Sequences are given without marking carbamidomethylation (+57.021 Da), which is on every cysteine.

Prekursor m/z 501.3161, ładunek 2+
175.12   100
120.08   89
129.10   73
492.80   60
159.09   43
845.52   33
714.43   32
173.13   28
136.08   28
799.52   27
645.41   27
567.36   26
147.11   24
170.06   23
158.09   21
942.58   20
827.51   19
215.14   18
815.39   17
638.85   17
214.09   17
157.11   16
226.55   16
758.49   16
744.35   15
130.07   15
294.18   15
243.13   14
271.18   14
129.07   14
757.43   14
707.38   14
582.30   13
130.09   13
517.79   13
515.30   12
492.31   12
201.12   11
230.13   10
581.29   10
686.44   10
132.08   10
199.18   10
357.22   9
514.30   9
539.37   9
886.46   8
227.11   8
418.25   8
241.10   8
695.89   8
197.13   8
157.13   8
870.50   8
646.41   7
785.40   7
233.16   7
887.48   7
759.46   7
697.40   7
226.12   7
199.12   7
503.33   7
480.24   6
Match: RSLPIFLR - high, 99%
Mods: none; Molecular formula: C47H80N14O10; Precursor error: -0.5 ppm; Explained intensity: 49%; Backbone bonds with an ion: 6 of 7; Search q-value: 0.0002; Protein: Esterase/lipase (Ferpe_1187, H9UCN7); Location: 11-18
Peak assignments:
y1 175.12
y5 645.41
y6 758.49
y7 845.52
b3 357.22
b5 567.36
b6 714.43
b7 827.51
y1-H2O 157.11
y1-NH3 158.09
y2-NH3 271.18
y3-NH3 418.25
b2-NH3 227.11
b6-NH3 697.40
a5 539.37
a6 686.44
a7 799.52
precursor-H2O^2+ 492.31
precursor-NH3^2+ 492.80
SL-CO internal 173.13
SL internal 201.12
immonium F 120.08

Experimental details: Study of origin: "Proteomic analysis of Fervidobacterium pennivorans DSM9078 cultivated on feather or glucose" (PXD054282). Sample origin: Fervidobacterium pennivorans DSM 9078. Sample conditions: strain: DSM 9078; genome: CP003260. For digestion, trypsin was used. Acquisition was done on Orbitrap Exploris 480.